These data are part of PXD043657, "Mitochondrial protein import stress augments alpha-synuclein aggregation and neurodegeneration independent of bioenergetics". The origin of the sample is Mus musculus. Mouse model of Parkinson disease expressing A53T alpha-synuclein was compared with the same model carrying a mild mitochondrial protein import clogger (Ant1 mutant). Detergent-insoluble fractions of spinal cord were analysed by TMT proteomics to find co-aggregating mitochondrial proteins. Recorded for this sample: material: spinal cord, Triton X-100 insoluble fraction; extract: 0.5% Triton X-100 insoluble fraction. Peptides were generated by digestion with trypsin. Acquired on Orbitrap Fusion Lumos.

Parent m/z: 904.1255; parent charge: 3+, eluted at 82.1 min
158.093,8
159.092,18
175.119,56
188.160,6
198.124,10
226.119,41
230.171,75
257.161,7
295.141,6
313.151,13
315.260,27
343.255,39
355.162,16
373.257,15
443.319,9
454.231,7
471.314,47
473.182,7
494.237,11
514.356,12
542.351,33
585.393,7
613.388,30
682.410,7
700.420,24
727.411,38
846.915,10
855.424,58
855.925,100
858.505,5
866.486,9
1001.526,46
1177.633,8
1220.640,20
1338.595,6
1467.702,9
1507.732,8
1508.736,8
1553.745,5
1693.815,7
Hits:
* [+229.1629]-LQAASWDPQSC[+57.0215]PQERPAGEVVR (prob. 90%)
Mods: a TMT 6/10/11-plex tag on the N-terminus and carbamidomethylation on C11; Calculated monoisotopic mass: 2709.3496 Da; Precursor mass error: +1.9 ppm; Share of listed intensity explained: 93%; Bonds covered: 9 of 21; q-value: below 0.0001; Protein match: Membrane protein MLC1 (Mlc1, Q8VHK5); Protein positions: 340-361; Observed mass: 2709.355 Da
Peak labels: 175.119 [y1]; 373.257 [y3]; 727.411 [y7]; 855.424 [y15(2+)]; 343.255 [b1]; 471.314 [b2]; 542.351 [b3]; 613.388 [b4]; 700.420 [b5]; 1001.526 [b7]; 158.093 [y1-NH3]; 257.161 [y2-NH3]; 866.486 [y8-NH3]; 1220.640 [y11-NH3]; 1467.702 [y13-NH3]; 846.915 [y15-NH3(2+)]; 682.410 [b5-H2O]; 315.260 [a1]; 443.319 [a2]; 514.356 [a3]; 585.393 [a4]; 198.124 [internal PQ-CO]; 226.119 [internal PQ]; 295.141 [internal PQS-H2O]; 313.151 [internal PQS]; 355.162 [internal PQE]; 454.231 [internal PAGEV]; 473.182 [internal PQSC[+57.0215]]; 159.092 [imm. W]; 230.171 [tag ion]; 855.925 [y15(2+) M+1]